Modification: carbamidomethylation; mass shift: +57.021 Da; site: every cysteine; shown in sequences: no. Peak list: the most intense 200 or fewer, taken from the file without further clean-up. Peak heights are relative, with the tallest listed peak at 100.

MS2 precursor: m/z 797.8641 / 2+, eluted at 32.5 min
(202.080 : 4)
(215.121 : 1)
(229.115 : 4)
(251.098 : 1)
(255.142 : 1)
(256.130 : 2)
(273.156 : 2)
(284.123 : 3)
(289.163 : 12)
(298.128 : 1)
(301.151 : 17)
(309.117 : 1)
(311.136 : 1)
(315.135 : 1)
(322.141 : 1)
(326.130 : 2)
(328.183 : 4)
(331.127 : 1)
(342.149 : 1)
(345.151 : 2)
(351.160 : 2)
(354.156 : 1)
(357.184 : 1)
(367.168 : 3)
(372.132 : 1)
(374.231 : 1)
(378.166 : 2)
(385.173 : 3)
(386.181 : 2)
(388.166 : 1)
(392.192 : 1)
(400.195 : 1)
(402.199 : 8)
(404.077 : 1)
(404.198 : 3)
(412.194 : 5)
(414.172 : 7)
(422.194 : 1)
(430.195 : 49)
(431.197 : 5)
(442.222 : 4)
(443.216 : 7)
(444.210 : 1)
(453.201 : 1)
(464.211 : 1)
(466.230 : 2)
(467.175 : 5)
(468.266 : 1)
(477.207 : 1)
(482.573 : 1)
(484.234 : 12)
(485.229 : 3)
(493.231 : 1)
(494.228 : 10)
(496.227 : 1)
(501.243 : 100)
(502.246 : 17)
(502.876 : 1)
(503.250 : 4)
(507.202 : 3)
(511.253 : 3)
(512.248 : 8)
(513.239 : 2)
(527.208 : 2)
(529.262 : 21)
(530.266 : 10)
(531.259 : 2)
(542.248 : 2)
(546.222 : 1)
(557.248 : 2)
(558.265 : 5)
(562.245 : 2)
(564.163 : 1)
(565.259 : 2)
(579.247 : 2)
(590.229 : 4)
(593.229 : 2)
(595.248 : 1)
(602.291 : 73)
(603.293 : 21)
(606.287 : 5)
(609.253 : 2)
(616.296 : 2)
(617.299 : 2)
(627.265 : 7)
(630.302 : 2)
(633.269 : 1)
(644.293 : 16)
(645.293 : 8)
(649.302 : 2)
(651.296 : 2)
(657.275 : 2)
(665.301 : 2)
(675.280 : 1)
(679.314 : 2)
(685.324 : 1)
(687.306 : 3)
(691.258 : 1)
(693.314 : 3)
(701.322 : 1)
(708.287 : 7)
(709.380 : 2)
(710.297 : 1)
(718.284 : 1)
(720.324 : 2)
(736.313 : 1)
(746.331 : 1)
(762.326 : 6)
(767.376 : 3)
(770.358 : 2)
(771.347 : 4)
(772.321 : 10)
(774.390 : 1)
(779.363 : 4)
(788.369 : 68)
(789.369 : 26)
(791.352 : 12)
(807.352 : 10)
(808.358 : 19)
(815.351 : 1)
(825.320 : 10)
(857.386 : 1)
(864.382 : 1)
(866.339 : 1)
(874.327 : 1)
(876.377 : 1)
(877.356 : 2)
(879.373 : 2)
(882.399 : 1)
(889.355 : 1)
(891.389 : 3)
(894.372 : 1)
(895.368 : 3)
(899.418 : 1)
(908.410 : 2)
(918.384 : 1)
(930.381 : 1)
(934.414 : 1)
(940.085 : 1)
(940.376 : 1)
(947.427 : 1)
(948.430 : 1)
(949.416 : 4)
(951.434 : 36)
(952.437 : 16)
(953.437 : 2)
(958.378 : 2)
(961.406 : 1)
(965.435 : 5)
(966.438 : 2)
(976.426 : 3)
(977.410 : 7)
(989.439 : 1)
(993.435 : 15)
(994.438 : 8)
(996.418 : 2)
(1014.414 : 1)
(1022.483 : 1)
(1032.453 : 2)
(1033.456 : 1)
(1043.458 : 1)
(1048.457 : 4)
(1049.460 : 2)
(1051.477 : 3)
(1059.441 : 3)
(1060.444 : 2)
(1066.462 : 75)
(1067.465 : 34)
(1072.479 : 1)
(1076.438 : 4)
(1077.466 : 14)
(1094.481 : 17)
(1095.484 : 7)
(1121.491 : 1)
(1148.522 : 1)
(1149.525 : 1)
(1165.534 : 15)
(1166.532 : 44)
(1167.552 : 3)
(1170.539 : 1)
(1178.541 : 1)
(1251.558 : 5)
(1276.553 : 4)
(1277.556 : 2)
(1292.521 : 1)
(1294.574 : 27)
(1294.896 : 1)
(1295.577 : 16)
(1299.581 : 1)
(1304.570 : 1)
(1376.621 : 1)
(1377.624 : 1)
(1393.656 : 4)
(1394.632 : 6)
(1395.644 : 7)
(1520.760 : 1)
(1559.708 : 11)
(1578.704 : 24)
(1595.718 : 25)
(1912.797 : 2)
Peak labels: 289.163 = y2 +NR, 501.243 = y4 +PD, 602.291 = y5 +T, 788.369 = y6 +W, 951.434 = y7 +Y, 1066.462 = y8 +D, 1165.534 = y9 +V, 1294.574 = y10 +E, 202.080 = b2 +SN, 301.151 = b3 +V, 430.195 = b4 +E, 529.262 = b5 +V, 644.293 = b6 +D, 807.352 = b7 +Y, 993.435 = b8 +W, 1094.481 = b9 +T, 386.181 = y3-H2O, 770.358 = y6-H2O, 771.347 = y6-NH3, 934.414 = y7-NH3, 1048.457 = y8-H2O, 1276.553 = y10-H2O, 1376.621 = y11-NH3, 284.123 = b3-NH3, 511.253 = b5-H2O, 627.265 = b6-NH3, 273.156 = a3, 402.199 = a4, 616.296 = a6, 779.363 = a7, 965.435 = a8, 378.166 = internal VDY, 443.216 = internal VEVD, 431.197 = b4 13C, 502.246 = y4 13C, 503.250 = y4 13C2, 530.266 = b5 13C, 603.293 = y5 13C, 617.299 = a6 13C, 645.293 = b6 13C, 789.369 = y6 13C, 952.437 = y7 13C, 953.437 = y7 13C2, 966.438 = a8 13C, 994.438 = b8 13C, 1049.460 = y8-H2O 13C, 1067.465 = y8 13C, 1095.484 = b9 13C, 1277.556 = y10-H2O 13C, 1295.577 = y10 13C, 1377.624 = y11-NH3 13C
Proposed sequence: SNVEVDYWTPDNR [almost certain, 99%]
Modified residues: none
Molecular formula: C69H99N19O25
Theoretical neutral mass: 1593.7059 Da
Error: +4.8 ppm
Intensity explained: 63%
Bond coverage: 9 of 12
Protein match: TonB-linked outer membrane protein, SusC/RagA family (SAMN05444388_11739, A0A1M5VFT2)
Residues: 900-912
Protein's organism: Flavobacterium johnsoniae
Neutral mass: 1593.714 Da
Order not shown by the fragments: S1-N2, P10-D11, N12-R13

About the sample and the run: Sampled organism(s): Flavobacterium johnsoniae. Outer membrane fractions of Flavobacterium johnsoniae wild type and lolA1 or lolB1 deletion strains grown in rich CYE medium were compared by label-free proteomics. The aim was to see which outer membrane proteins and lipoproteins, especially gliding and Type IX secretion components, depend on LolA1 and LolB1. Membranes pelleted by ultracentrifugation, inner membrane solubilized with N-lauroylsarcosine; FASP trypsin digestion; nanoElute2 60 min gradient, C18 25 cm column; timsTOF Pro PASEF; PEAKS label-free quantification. Protease for the digest: trypsin. Measurements were performed with timsTOF Pro as the instrument.